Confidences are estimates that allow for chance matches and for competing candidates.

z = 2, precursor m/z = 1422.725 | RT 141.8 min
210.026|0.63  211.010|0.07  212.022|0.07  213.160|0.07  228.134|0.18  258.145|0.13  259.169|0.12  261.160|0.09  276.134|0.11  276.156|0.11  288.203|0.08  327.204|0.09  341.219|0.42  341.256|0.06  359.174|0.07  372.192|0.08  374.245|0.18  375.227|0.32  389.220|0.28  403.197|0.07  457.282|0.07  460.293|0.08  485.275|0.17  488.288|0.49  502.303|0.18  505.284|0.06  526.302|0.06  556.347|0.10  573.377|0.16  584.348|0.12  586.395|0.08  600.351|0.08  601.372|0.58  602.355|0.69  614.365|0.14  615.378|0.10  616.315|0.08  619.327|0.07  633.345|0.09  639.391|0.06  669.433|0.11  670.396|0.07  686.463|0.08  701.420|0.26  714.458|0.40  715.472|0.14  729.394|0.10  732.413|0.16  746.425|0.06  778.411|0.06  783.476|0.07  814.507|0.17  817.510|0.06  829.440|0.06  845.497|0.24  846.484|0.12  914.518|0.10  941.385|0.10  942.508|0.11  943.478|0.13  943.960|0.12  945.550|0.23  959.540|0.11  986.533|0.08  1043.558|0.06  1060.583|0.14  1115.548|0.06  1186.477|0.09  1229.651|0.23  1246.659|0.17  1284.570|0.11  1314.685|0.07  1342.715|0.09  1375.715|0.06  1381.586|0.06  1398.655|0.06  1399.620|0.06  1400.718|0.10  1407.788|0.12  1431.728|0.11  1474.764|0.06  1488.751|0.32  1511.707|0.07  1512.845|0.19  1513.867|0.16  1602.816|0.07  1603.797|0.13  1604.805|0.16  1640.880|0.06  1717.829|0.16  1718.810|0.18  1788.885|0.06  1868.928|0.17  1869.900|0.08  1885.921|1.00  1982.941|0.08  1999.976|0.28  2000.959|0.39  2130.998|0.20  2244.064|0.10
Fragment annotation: 276.16 (y2 +EK); 375.23 (y3 +V); 602.36 (y5 +NI); 701.42 (y6 +V); 814.51 (y7 +L); 945.55 (y8 +M); 1060.58 (y9 +D); 1246.66 (y10 +W); 1431.73 (y12 +GQ); 1488.75 (y13 +G); 1603.80 (y14 +D); 1717.83 (y15 +N); 1788.89 (y16 +A); 1885.92 (y17 +P); 943.48 (y17++); 1999.98 (y18 +N); 2131.00 (y19 +M); 2244.06 (y20 +L); 213.16 (b2 +LV); 341.22 (b3 +Q); 488.29 (b4 +F); 601.37 (b5 +L); 714.46 (b6 +L); 845.50 (b7 +M); 959.54 (b8 +N); 258.15 (y2-H2O); 1043.56 (y9-NH3); 1982.94 (y18-NH3); 584.35 (b5-NH3); 942.51 (b8-NH3); 460.29 (a4); 573.38 (a5); 686.46 (a6); 228.13 (int(VQ)); 261.16 (int(FL)); 276.13 (int(QF)); 327.20 (int(LVN)); 359.17 (int(LMN)); 374.25 (int(FLL)); 389.22 (int(QFL)); 502.30 (int(QFLL)); 505.28 (int(FLLM)); 1604.81 (y14 isotope)
Best candidate: LVQFLLMNPANDGGQWDMLVNIVEK - 0.99
Mods: none
Calculated mass: 2843.4350 Da
Bonds covered: 20 of 24
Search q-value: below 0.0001
Species: Homo sapiens
Precursor neutral mass: 2843.435 Da

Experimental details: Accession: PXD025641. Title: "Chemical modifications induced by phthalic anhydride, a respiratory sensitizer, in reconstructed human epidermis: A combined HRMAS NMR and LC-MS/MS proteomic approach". Organism: Homo sapiens. Conditions of this sample: material: reconstructed human epidermis. The proteins underwent trypsin digestion. Instrument used: Q Exactive HF.